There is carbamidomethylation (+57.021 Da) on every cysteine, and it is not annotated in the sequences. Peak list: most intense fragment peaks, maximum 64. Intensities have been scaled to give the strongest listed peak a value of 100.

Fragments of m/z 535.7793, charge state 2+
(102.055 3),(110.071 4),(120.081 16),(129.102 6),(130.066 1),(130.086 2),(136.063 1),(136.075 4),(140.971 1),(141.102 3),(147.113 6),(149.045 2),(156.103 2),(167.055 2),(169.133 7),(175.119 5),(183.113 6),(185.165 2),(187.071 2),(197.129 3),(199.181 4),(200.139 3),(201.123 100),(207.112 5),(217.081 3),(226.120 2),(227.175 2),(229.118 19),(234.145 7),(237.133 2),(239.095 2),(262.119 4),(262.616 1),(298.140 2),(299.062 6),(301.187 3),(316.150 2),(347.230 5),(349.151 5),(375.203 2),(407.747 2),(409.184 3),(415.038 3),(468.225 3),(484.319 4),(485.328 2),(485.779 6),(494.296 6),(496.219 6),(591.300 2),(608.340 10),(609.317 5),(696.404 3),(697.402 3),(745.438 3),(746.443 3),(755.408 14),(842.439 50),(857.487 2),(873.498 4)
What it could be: {"DLSFNFLSK": 0.99}
Mods: none
Chemical formula: C50H75N11O15
Monoisotopic mass: 1069.5444 Da
Precursor mass error: -0.3 ppm
Intensity explained: 68%
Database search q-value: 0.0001
Measured neutral mass: 1069.544 Da
Peak labels:
- y1 +K, 147.113
- y2 +S, 234.145
- y3 +L, 347.230
- y4 +F, 494.296
- y5 +N, 608.340
- y6 +F, 755.408
- y7 +S, 842.439
- b2 +DL, 229.118
- b3 +S, 316.150
- y1-H2O, 129.102
- y1-NH3, 130.086
- b3-H2O, 298.140
- a2, 201.123
- int(FN), 262.119
- int(SFN), 349.151
- int(NFL), 375.203
- int(FNF), 409.184
- int(SFNF), 496.219
- F immonium, 120.081

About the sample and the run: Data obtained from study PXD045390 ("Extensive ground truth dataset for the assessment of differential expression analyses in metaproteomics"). The digesting enzyme was trypsin. Fragment spectra were generated by HCD and measured on Orbitrap Exploris 480.